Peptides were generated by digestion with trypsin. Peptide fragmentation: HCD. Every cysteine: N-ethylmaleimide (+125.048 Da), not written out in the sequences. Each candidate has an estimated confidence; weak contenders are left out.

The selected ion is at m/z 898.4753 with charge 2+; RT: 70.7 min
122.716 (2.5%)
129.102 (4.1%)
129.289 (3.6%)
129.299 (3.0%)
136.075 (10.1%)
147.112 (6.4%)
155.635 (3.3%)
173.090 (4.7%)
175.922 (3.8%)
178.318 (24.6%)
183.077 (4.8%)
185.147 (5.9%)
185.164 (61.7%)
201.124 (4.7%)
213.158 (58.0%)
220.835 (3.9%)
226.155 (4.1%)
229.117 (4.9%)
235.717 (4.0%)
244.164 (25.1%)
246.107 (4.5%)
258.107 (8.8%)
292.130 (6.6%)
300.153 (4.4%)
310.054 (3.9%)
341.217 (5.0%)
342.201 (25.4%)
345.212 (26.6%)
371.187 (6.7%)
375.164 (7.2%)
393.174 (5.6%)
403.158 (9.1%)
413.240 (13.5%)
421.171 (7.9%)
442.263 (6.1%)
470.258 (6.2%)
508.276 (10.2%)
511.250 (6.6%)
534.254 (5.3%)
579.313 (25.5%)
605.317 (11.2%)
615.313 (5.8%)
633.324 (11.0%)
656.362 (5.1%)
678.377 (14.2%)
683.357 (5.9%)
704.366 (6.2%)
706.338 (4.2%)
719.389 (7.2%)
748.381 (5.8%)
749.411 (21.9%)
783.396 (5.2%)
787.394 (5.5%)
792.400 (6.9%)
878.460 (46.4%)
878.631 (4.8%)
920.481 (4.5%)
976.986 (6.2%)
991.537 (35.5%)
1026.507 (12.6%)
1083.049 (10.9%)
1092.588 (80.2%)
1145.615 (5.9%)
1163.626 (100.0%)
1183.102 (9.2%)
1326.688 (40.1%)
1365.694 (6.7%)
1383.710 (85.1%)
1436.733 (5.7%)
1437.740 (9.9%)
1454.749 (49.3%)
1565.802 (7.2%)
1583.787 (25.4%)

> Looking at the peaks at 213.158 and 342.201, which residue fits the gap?
Measured gap 129.043 versus residue mass 129.043: a match to glutamate (E).

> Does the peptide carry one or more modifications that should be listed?
None to report.

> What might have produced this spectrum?
LVEAGYATLEAVAYTPK (confidence 99%)

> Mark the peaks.
129.102 (y1-H2O), 136.075 (imm(Y)), 147.112 (y1), 173.090 (int AT), 185.164 (a2), 201.124 (int VE-CO), 213.158 (b2), 226.155 (y2-H2O), 229.117 (int VE), 244.164 (y2), 258.107 (int EAG), 292.130 (int AGY), 300.153 (int VEA), 342.201 (b3), 345.212 (y3), 393.174 (int GYAT), 413.240 (b4), 421.171 (int EAGY), 442.263 (a5), 470.258 (b5), 508.276 (y4), 579.313 (y5), 615.313 (b6-H2O), 633.324 (b6), 678.377 (y6), 683.357 (y13-H2O++), 704.366 (b7), 749.411 (y7), 783.396 (y15-H2O++), 787.394 (b8-H2O), 792.400 (y15++), 878.460 (y8), 991.537 (y9), 1092.588 (y10), 1145.615 (y11-H2O), 1163.626 (y11), 1326.688 (y12), 1365.694 (y13-H2O), 1383.710 (y13), 1436.733 (y14-H2O), 1437.740 (y14-H2O 13C), 1454.749 (y14), 1583.787 (y15)

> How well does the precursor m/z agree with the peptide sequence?
By calculation the m/z is 898.4775, which means an error of -2.4 ppm.